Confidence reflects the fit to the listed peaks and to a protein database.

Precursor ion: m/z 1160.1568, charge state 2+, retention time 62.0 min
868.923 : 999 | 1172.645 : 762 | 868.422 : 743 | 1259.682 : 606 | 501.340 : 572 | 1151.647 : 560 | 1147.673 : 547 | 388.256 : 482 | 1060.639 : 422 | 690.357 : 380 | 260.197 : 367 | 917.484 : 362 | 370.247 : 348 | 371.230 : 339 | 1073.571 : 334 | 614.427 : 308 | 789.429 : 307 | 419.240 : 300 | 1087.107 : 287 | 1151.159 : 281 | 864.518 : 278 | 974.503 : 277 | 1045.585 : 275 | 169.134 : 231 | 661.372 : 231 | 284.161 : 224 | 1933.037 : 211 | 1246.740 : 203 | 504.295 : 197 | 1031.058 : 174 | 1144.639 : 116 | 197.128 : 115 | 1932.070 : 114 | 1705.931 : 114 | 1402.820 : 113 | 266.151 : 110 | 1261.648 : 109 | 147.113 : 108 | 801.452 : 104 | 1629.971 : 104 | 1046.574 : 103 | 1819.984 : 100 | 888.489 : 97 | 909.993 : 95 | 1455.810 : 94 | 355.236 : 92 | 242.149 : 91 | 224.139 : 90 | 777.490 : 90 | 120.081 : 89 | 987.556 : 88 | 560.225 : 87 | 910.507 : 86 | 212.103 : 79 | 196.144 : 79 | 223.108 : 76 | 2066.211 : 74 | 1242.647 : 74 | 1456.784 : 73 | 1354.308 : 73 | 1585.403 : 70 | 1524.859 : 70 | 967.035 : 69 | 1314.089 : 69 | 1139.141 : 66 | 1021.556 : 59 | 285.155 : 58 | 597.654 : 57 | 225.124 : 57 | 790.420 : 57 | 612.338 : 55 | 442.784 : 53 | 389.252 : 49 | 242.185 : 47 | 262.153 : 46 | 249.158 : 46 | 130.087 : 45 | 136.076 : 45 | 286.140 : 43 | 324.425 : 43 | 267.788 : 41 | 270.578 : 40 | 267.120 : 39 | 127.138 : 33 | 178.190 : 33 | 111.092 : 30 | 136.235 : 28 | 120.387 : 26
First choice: LSFRGEVQGVVSPVSYLLQLK (firm, 99%)
Modifications: none
Error: -0.3 ppm
Intensity explained: 67%
Bond coverage: 15 of 20
Source protein: Disintegrin and metalloproteinase domain-containing protein 30 (ADAM30, Q9UKF2)
Order not shown by the fragments: L1-R4, G5-E6, P13-V14
Ions assigned: F immonium 120.081, y1-NH3 130.087, Y immonium 136.076, y1 147.113, internal PV-CO 169.134, internal PV 197.128, internal LQ 242.149, y2-H2O 242.185, y2 260.197, internal VSP-H2O 266.151, internal VSP 284.161, internal VQG 285.155, internal GEV 286.140, internal LLQ 355.236, y3-H2O 370.247, y3-NH3 371.230, y3 388.256, y4 501.340, b4 504.295, y5 614.427, b6 690.357, y6 777.490, b7 789.429, y7 864.518, b17++ 909.993, b8 917.484, b9 974.503, b19-H2O++ 1021.556, a10 1045.585, y9 1060.639, b10 1073.571, b20++ 1087.107, y10 1147.673, precursor-H2O++ 1151.159, precursor-NH3++ 1151.647, b11 1172.645, b12-NH3 1242.647, y11 1246.740, b12 1259.682, y13 1402.820, b14 1455.810, y15 1629.971, b18 1932.070

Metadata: Origin (species): Homo sapiens. For digestion, trypsin was used. Method used for fragmentation: HCD.